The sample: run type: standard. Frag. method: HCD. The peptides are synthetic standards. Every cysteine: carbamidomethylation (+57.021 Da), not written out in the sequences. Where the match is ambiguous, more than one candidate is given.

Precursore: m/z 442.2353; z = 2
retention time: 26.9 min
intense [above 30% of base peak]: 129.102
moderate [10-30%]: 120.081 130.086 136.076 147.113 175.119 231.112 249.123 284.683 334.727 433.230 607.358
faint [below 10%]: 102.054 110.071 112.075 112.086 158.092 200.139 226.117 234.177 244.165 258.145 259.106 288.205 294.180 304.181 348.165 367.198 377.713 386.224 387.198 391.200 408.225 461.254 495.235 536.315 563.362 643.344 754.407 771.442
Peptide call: EFAKNFK
Estimated confidence: near certain
Next best: none
Elemental formula: C42H62N10O11 | Precursor mass error: -4.4 ppm | Bond coverage: 6 of 6 | Residues the ladder does not order: none
Peak labels:
- y1, 147.113
- y2, 294.180
- y3, 408.225
- y4, 536.315
- y5, 607.358
- y5^2, 304.181
- y6^2, 377.713
- y1-18, 129.102
- y1-17, 130.086
- y3-17, 391.200
- b2-18, 259.106
- a1, 102.054
- a2, 249.123
- prec-18^2, 433.230
- immonium F, 120.081